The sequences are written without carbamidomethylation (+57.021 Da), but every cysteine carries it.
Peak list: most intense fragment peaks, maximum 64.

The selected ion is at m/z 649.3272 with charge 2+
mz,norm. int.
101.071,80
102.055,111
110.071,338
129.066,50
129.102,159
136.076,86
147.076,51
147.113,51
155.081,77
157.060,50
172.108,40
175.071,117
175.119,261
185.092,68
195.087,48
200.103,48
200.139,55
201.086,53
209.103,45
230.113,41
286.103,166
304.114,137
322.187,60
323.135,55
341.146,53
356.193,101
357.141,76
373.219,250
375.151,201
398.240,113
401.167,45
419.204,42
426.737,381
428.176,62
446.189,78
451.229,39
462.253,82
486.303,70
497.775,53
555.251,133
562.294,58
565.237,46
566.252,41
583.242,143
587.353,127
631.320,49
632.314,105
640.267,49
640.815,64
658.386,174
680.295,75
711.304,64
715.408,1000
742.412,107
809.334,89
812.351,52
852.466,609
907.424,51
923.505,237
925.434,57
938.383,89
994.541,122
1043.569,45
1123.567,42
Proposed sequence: SSEAAHGATLPTR (firm, 99%)
Mass error: -1.8 ppm
Intensity explained: 78%
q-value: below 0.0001
Measured neutral mass: 1296.640 Da
Order taken from the database: P11-T12
Fragment assignments:
mz,ion
175.119,y1
373.219,y3
486.303,y4
587.353,y5
658.386,y6
715.408,y7
852.466,y8
426.737,y8++
923.505,y9
462.253,y9++
994.541,y10
497.775,y10++
562.294,y11++
175.071,b2
304.114,b3
375.151,b4
446.189,b5
583.242,b6
640.267,b7
711.304,b8
812.351,b9
925.434,b10
356.193,y3-NH3
157.060,b2-H2O
286.103,b3-H2O
357.141,b4-H2O
428.176,b5-H2O
565.237,b6-H2O
907.424,b10-H2O
147.076,a2
555.251,a6
640.815,p-NH3++
101.071,internal GA-CO
129.066,internal GA
195.087,internal HG
201.086,internal EA
209.103,internal AH
230.113,internal GAT
102.055,immonium E
110.071,immonium H

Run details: The analysed material came from Mus musculus. Sample details: material: whole brain lysate immunoprecipitate; treatment: anti-Gαo IP, GDP; dose: 100 µM nucleotide; extract: gel plug in-gel tryptic digest. Protease used: trypsin. Spectra were acquired by HCD fragmentation; the instrument was Q Exactive Plus.